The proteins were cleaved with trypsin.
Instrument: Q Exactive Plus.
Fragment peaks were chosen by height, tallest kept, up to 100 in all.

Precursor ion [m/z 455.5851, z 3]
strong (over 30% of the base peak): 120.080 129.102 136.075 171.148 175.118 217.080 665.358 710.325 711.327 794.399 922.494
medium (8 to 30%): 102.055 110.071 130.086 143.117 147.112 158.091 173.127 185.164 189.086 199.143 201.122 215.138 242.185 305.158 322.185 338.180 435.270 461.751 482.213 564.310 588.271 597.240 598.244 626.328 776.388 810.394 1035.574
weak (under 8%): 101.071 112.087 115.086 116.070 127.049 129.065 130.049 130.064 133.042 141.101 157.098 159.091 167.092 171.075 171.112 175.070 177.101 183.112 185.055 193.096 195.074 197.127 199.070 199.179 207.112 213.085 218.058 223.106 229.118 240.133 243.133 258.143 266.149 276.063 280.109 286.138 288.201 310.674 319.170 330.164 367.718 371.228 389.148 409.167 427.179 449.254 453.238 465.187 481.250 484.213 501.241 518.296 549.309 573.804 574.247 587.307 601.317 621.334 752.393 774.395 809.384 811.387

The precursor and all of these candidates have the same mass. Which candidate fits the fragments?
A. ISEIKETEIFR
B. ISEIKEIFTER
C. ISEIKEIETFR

A fits best. Matched b and y fragment ions: 13 for A, 10 for B and 11 for C.

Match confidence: very high, 99%
Marked peaks: 102.055: imm E, 112.087: imm R-NH3, 120.080: imm F, 158.091: y1-NH3, 173.127: a2, 175.118: y1, 183.112: b2-H2O, 201.122: b2, 305.158: y2-NH3, 322.185: y2, 330.164: b3, 371.228: int EIK, 435.270: y3, 453.238: y7-NH3²⁺, 461.751: y7²⁺, 518.296: y8²⁺, 564.310: y4, 573.804: y9-H2O²⁺, 587.307: b10-NH3²⁺, 626.328: y10²⁺, 665.358: y5, 776.388: y6-H2O, 794.399: y6, 922.494: y7, 1035.574: y8